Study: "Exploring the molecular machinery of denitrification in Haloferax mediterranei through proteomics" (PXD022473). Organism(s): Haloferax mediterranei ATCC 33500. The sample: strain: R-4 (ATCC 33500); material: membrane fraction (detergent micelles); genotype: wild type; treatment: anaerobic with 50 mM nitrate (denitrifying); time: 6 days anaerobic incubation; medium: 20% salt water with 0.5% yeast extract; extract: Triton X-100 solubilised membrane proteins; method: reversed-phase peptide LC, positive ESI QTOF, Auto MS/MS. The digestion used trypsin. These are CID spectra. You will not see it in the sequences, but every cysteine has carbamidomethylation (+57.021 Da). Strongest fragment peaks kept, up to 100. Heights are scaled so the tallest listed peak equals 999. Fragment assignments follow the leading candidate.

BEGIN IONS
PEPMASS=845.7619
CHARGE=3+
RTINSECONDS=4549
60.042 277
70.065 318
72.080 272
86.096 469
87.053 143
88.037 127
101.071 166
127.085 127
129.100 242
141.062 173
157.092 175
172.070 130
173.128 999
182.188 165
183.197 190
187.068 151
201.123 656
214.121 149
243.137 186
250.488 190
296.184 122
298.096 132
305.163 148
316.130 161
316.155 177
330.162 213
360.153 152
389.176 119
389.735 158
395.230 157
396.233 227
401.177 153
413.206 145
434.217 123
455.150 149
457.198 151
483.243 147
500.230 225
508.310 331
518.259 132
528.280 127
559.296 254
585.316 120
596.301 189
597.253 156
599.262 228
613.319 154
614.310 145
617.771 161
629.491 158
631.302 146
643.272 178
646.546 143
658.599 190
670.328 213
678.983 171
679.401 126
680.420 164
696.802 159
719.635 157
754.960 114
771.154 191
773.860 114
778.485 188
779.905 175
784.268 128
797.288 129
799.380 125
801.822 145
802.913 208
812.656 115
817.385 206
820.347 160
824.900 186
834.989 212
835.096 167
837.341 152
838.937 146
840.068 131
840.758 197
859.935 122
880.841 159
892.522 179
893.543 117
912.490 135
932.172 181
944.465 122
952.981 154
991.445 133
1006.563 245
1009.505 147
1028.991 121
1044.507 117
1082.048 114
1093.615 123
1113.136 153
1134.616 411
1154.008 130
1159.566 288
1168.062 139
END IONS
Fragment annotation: 72.080 = immonium V, 86.096 = immonium L/I, 88.037 = immonium D, 101.071 = immonium Q, 129.100 = y1-H2O, 173.128 = a2, 201.123 = b2, 330.162 = b3, 389.735 = y6 2+, 395.230 = y3, 457.198 = internal LNND, 500.230 = b5-H2O, 508.310 = y4, 559.296 = y10-NH3 2+, 613.319 = b6-H2O, 670.328 = b7-H2O, 679.401 = y5, 778.485 = y6, 799.380 = b8-H2O, 817.385 = b8, 840.068 = prec-NH3 3+, 859.935 = y15 2+, 892.522 = y7, 944.465 = y17-NH3 2+, 952.981 = y17 2+, 1006.563 = y8, 1009.505 = y18 2+, 1044.507 = b10, 1134.616 = y10, 1159.566 = y21-NH3 2+, 1168.062 = y21 2+
Possible identities:
* TVESTLGELNNDQGANNVK(+43.01)LTFK - 0.90
Calculated mass: 2534.2613 Da
Cleavages seen: 13 of 22
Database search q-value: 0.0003
Protein: Small ribosomal subunit protein eS1 (rps3AR, I3R3R3)
Observed mass: 2534.264 Da
Order not fixed by the main ion series: T1-V2, S4-T5, G7-E8, L9-N10, N11-Q13, G14-A15, T21-K23